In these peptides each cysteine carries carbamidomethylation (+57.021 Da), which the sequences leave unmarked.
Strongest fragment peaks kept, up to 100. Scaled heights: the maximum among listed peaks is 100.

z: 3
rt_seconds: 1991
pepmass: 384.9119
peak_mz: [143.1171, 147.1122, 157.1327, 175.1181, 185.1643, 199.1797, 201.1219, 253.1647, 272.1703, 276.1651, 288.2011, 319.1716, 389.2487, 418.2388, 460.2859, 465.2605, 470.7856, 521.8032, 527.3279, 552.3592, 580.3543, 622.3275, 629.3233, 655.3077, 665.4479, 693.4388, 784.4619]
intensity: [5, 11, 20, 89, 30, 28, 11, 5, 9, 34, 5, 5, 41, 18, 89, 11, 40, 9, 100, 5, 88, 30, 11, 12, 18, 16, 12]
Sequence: VLRPGGLALTR
Confidence: confident
Alternative assignments: nothing close
Chemical formula: C51H93N17O13
Bond coverage: 8 of 10
Observed mass: 1151.714 Da
Residues whose order the peaks leave open: P4-G6
Ion assignments:
- 175.1181: y1
- 276.1651: y2
- 389.2487: y3
- 460.2859: y4
- 784.4619: y8
- 470.7856: y9++
- 527.3279: y10++
- 580.3543: b6
- 693.4388: b7
- 253.1647: b5-H2O++
- 185.1643: a2
- 552.3592: a6

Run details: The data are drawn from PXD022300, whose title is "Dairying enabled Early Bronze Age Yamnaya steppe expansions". Experimental condition: organism: Homo sapiens; material: dental calculus (ancient). Peptides were produced with trypsin as the protease. The data come from Q Exactive HF.